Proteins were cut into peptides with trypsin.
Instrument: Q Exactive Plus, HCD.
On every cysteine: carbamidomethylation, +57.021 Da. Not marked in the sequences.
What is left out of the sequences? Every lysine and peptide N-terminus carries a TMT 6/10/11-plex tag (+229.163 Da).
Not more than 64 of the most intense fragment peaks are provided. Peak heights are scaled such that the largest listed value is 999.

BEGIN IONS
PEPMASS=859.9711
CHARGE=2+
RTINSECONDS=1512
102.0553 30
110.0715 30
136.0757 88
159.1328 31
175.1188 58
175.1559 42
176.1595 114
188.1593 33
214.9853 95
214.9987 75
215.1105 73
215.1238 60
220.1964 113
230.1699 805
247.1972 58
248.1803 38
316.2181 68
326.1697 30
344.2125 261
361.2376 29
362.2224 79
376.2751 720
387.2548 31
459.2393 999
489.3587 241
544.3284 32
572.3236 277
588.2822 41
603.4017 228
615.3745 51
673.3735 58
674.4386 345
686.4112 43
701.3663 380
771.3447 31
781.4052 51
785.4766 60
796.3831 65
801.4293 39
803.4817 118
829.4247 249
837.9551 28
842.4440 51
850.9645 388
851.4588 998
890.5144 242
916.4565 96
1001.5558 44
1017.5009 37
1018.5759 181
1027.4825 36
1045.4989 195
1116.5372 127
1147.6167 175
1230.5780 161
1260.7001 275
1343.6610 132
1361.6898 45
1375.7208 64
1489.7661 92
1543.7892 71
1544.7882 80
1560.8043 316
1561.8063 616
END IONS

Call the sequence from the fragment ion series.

Given a precursor m/z of 859.9711 and a charge of 2+, the neutral mass equals 1717.928 Da.

From a start of water plus a proton (19.018), the y ions read from the C-terminal end:
y1 376.2751: +357.2573 = K(+229.16)
y2 489.3587: +113.0836 = L/I
y3 603.4017: +114.0430 = N
y4 674.4386: +71.0369 = A
y5 803.4817: +129.0431 = E
y6 890.5144: +87.0327 = S
y7 1018.5759: +128.0615 = Q
y8 1147.6167: +129.0408 = E
y9 1260.7001: +113.0834 = L/I
y10 1375.7208: +115.0207 = D
MH+ minus the last y ion: 343.21 = N with the terminal +229.16

Reading from the N-terminal end, the b series starts at a proton (1.007):
b1 344.2125: +343.2052 = N with the terminal +229.16
b2 459.2393: +115.0268 = D
b3 572.3236: +113.0843 = L/I
b4 701.3663: +129.0427 = E
b5 829.4247: +128.0584 = Q
b6 916.4565: +87.0318 = S
b7 1045.4989: +129.0424 = E
b8 1116.5372: +71.0383 = A
b9 1230.5780: +114.0408 = N
b10 1343.6610: +113.0830 = L/I
Difference between MH+ less water and the last b ion: 357.26 = K(+229.16)

Calculated mass 1717.925 Da; matched peptide NDLEQSEANLK. Note that the steps do not separate L from I.

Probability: 0.99
Ions assigned:
459.2393  b2
851.4588  precursor-17^2
230.1699  whole tag
376.2751  y1
850.9645  precursor-18^2
701.3663  b4
674.4386  y4
572.3236  b3
1260.7001  y9
344.2125  b1
829.4247  b5
890.5144  y6
489.3587  y2
603.4017  y3
1045.4989  b7
1018.5759  y7
1147.6167  y8
1230.5780  b9
1343.6610  b10
1116.5372  b8
803.4817  y5
916.4565  b6
316.2181  a1
1375.7208  y10
785.4766  y5-18
673.3735  a4
801.4293  a5
1017.5009  a7
1027.4825  b7-18
544.3284  a3
102.0553  immonium E